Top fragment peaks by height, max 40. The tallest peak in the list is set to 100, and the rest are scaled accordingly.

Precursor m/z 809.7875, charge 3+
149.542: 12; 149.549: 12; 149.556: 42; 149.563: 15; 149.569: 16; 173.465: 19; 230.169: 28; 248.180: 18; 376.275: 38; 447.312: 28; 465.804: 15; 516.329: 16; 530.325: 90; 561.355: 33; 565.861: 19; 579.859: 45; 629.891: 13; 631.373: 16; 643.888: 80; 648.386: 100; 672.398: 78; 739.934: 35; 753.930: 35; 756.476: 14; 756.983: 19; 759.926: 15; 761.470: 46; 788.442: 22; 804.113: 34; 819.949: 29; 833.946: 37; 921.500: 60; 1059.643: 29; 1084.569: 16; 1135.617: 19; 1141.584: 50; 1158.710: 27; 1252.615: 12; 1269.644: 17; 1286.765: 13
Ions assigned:
y1 +K[TMT6plex]: 376.275
y2 +A: 447.312
y3 +N: 561.355
y4 +S: 648.386
y5 +L: 761.470
y6 +C[Carbamidomethyl]: 921.500
y7 +Y: 1084.569
y8 +G: 1141.584
y9 +Q: 1269.644
b4 2+: 465.804
b5 +E: 1059.643
b5 2+: 530.325
b6 +V: 1158.710
b6 2+: 579.859
b7 +Q: 1286.765
b7 2+: 643.888
b8 2+ +G: 672.398
b9 2+ +Y: 753.930
b10 2+ +C[Carbamidomethyl]: 833.946
y9-NH3: 1252.615
p-NH3 3+: 804.113
tag ion: 230.169
Top hit: [TMT6plex]-K[TMT6plex]TIEEVQGYC[Carbamidomethyl]LSNAK[TMT6plex]
ID confidence: 99%
Theoretical neutral mass: 2426.3448 Da | Precursor mass error: -1.7 ppm | Intensity explained: 72% | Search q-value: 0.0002 | Source protein: Tryptophan--tRNA ligase, cytoplasmic (CTHT_0061760, G0SFE5) | Organism: Chaetomium thermophilum | Residues the ladder does not order: K1-E4

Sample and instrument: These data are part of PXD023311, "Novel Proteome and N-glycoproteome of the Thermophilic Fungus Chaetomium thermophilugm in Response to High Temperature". The sample is from Thermochaetoides thermophila. Proteins were proteolysed with trypsin. The peptide ions were fragmented by HCD; the mass spectrometer was Q Exactive Plus.